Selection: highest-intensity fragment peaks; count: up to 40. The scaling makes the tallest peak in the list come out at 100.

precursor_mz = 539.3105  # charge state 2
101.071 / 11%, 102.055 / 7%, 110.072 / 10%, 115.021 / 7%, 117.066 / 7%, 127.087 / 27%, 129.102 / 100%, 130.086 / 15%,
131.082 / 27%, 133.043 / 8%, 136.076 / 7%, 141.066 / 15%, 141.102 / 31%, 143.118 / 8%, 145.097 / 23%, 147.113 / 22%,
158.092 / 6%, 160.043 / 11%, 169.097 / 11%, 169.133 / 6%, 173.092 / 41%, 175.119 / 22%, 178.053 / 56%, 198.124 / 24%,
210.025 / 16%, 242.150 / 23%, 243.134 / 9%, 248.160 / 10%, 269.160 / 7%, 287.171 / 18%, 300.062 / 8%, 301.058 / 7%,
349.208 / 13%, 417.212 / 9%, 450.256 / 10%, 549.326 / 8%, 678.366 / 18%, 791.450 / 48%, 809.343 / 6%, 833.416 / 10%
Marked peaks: 102.06 -> imm. E; 129.10 -> y1-18; 130.09 -> y1-17; 131.08 -> a1; 147.11 -> y1; 248.16 -> y2; 269.16 -> b2-18; 287.17 -> b2; 349.21 -> y3; 450.26 -> y4; 549.33 -> y5; 678.37 -> y6; 791.45 -> y7
Peptide matches:
#1 (cam)-TKIEVTTTK (prob. 65%)
#2 TK(cam)IEVTTTK (prob. 5%)
The doubt is over which residue is modified.
Precursor neutral mass: 1076.606 Da

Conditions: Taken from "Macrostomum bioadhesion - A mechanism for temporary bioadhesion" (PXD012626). organism=Macrostomum lignano. The study identifies the proteins behind temporary adhesion in the flatworm Macrostomum lignano. Adhesive footprints from intact and tail-amputated worms, deglycosylated tail tissue, and lectin PNA pull-downs with blocked-lectin controls were analysed by LC-MS/MS after digestion with different proteases. Enzyme used for proteolysis: trypsin. Instrument used: Q Exactive. Fragmentation used: HCD.